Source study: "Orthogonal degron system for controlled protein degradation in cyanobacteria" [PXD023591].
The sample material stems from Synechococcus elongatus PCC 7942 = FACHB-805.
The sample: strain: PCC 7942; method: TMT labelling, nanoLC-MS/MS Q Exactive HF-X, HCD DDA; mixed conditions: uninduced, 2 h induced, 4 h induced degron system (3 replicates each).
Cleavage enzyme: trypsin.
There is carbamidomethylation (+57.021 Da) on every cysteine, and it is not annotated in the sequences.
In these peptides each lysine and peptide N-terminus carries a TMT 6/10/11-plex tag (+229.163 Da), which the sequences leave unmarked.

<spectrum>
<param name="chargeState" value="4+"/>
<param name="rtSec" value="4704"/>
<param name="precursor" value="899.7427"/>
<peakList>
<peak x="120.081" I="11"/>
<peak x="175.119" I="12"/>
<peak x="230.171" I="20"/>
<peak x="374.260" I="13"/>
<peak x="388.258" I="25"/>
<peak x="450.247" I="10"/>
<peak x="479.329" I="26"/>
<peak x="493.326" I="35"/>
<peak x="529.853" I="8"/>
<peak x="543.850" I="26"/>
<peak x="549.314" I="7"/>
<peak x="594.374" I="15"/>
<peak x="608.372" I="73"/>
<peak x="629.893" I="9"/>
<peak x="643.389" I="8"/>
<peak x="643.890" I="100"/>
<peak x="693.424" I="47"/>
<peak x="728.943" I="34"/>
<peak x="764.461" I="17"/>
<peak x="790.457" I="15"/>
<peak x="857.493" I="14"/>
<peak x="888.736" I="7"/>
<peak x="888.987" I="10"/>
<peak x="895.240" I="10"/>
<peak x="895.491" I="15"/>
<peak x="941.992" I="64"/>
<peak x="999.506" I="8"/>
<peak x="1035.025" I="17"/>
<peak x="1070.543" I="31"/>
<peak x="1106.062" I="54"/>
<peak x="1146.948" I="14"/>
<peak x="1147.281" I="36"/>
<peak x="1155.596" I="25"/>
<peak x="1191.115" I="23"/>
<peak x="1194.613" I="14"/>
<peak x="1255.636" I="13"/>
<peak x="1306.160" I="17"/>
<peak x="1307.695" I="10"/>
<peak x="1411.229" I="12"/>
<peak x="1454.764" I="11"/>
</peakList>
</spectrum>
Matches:
  SKTPLTEAVAAADSQGRFLSSTELQVAFGR | 0.98
Modified residues: only the fixed ones; Formula: C152[13C]8H261N41[15N]2O50; Calculated monoisotopic mass: 3594.9412 Da; Precursor error: +0.1 ppm; Cleavages seen: 17 of 29; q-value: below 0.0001; Source protein: C-phycocyanin alpha subunit (cpcA1, P13530); Protein positions: 2-31; Species: Synechococcus elongatus; Precursor neutral mass: 3594.942 Da; Order not shown by the fragments: S1-T3, P4-L5, S14-R17, S20-E23, L24-Q25, A27-G29
Annotation:
ion	m/z
b8++	643.890
b7++	608.372
y17++	941.992
y21++	1106.062
b9++	693.424
b5++	493.326
b10++	728.943
y20++	1070.543
b6++	543.850
b3++	388.258
y22++	1155.596
y23++	1191.115
cleaved tag	230.171
b11++	764.461
y19++	1035.025
y25++	1306.160
parent-NH3++++	895.491
y7	790.457
b13++	857.493
y11	1194.613
y24++	1255.636
y27++	1411.229
y1	175.119
Imm-F	120.081
y13	1454.764
y4	450.247
parent-H2O++++	895.240
y12	1307.695
y18++	999.506
y5	549.314